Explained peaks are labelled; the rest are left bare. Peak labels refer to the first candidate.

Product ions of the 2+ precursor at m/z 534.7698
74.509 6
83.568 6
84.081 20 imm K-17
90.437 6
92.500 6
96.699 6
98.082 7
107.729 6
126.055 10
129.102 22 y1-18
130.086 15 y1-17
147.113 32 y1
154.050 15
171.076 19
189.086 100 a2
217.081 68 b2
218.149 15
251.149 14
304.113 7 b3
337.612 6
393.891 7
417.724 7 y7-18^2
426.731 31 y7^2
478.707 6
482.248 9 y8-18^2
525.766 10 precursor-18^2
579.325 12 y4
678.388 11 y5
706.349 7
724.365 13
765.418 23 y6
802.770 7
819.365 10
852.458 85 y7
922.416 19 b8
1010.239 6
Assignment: SESSVRFEK (0.99)
Molecular formula: C45H73N13O17
Mass error: +0.3 ppm
Matched intensity: 73%
Source protein: Phenylalanine--tRNA ligase beta subunit (pheT, A0ABM5LZQ7)
Position in protein: 363-371
Protein's organism: Bacillus atrophaeus
Precursor neutral mass: 1067.525 Da

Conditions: Sample organism: Bacillus atrophaeus ATCC 9372. Sample details: strain: ATCC 9372; material: spores; extract: SDS-PAGE single band, trypsin digest. Digest: trypsin. Measured on Q Exactive HF.